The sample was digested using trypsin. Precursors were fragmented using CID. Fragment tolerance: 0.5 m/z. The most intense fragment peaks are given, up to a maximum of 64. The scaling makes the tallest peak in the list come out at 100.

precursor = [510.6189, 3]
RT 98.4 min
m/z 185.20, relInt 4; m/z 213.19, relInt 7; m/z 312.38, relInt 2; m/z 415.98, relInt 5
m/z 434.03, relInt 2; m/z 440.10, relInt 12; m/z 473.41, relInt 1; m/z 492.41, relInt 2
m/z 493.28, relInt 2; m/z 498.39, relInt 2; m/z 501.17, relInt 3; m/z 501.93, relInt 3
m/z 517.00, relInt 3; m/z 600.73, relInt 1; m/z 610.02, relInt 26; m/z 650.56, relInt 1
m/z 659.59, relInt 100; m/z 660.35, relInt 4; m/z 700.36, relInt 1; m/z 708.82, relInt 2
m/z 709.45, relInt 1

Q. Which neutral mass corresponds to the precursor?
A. First m/z − 1.00728, then × 3: 1528.835 Da.

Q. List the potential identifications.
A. LVVWSDDRLSALR 99%

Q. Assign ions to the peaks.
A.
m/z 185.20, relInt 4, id a2; m/z 213.19, relInt 7, id b2; m/z 312.38, relInt 2, id ?; m/z 415.98, relInt 5, id y7^2
m/z 434.03, relInt 2, id ?; m/z 440.10, relInt 12, id y11^3; m/z 473.41, relInt 1, id ?; m/z 492.41, relInt 2, id ?
m/z 493.28, relInt 2, id ?; m/z 498.39, relInt 2, id ?; m/z 501.17, relInt 3, id ?; m/z 501.93, relInt 3, id ?
m/z 517.00, relInt 3, id y9^2; m/z 600.73, relInt 1, id ?; m/z 610.02, relInt 26, id y10^2; m/z 650.56, relInt 1, id ?
m/z 659.59, relInt 100, id y11^2; m/z 660.35, relInt 4, id ?; m/z 700.36, relInt 1, id ?; m/z 708.82, relInt 2, id y12^2
m/z 709.45, relInt 1, id ?

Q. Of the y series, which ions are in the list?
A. y7, y9, y10, y11 and y12.

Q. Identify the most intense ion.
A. The signal at m/z 659.59 is annotated y11^2: the last 11 residues (VWSDDRLSALR), charge 2+.

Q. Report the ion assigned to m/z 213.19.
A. The ion at m/z 213.19 is b2, corresponding to the first 2 residues (LV), charge 1+.